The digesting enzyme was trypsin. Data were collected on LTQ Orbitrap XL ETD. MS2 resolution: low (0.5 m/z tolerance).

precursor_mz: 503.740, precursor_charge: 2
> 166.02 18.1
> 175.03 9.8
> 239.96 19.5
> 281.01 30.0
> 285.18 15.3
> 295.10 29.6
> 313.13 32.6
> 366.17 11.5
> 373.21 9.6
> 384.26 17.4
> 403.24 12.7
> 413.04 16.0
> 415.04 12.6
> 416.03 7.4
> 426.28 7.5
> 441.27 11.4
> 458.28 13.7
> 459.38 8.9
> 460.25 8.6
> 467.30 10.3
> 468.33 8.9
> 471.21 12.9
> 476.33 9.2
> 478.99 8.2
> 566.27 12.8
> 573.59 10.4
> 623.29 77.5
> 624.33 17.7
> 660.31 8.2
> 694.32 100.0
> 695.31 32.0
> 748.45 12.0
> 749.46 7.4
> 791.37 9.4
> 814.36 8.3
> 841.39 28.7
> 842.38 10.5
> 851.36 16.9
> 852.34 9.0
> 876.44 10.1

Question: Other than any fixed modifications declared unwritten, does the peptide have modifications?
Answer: Yes. Reportable: formylation on the N-terminus.

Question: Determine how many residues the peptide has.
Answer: 8 residues long.

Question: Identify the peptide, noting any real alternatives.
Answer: (fo)-HFAGYVER, good, 90%

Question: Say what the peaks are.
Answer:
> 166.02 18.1 b1
> 175.03 9.8 y1
> 239.96 19.5 ?
> 281.01 30.0 ?
> 285.18 15.3 a2
> 295.10 29.6 b2-18
> 313.13 32.6 b2
> 366.17 11.5 b3-18
> 373.21 9.6 ?
> 384.26 17.4 b3
> 403.24 12.7 y3
> 413.04 16.0 ?
> 415.04 12.6 ?
> 416.03 7.4 ?
> 426.28 7.5 ?
> 441.27 11.4 b4
> 458.28 13.7 ?
> 459.38 8.9 ?
> 460.25 8.6 ?
> 467.30 10.3 ?
> 468.33 8.9 ?
> 471.21 12.9 ?
> 476.33 9.2 ?
> 478.99 8.2 ?
> 566.27 12.8 y4
> 573.59 10.4 ?
> 623.29 77.5 y5
> 624.33 17.7 y5 isotope
> 660.31 8.2 ?
> 694.32 100.0 y6
> 695.31 32.0 y6 isotope
> 748.45 12.0 ?
> 749.46 7.4 ?
> 791.37 9.4 ?
> 814.36 8.3 b7-18
> 841.39 28.7 y7
> 842.38 10.5 y7 isotope
> 851.36 16.9 ?
> 852.34 9.0 ?
> 876.44 10.1 ?

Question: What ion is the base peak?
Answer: The ion at m/z 694.32 is y6, corresponding to the last 6 residues (AGYVER), charge 1+.